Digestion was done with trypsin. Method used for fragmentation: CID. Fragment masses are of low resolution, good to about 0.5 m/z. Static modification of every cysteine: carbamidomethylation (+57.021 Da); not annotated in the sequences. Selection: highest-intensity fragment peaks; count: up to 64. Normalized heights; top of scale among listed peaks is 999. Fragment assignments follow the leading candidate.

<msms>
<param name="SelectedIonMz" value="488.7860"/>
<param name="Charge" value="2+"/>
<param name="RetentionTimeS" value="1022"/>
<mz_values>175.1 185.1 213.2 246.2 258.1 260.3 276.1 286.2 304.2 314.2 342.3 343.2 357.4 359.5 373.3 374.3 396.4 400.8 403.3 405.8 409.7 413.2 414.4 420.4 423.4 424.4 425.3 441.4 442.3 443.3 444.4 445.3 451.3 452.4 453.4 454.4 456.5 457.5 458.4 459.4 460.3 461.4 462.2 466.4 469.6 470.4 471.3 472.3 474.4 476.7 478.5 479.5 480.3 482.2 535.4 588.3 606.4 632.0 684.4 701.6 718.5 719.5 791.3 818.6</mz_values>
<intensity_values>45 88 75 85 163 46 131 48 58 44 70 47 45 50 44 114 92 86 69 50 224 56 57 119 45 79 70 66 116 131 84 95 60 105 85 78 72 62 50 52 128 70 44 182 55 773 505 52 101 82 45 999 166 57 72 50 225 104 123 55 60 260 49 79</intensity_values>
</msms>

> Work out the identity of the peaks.
y3 +K[Label:13C(6)15N(2)]EK[Label:13C(6)15N(2)] (420.4), y4 +D (535.4), y5 +A (606.4), y6 +L (719.5), y7 +V (818.6), y7^2+ (409.7), y8^2+ +A (445.3), b3 +SAV (258.1), b5 +LA (442.3), y3-17 (403.3), y5-18 (588.3), b5-18 (424.4), precursor-18^2+ (479.5)

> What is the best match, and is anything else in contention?
SAVLADK[Label:13C(6)15N(2)]EK[Label:13C(6)15N(2)] [confident]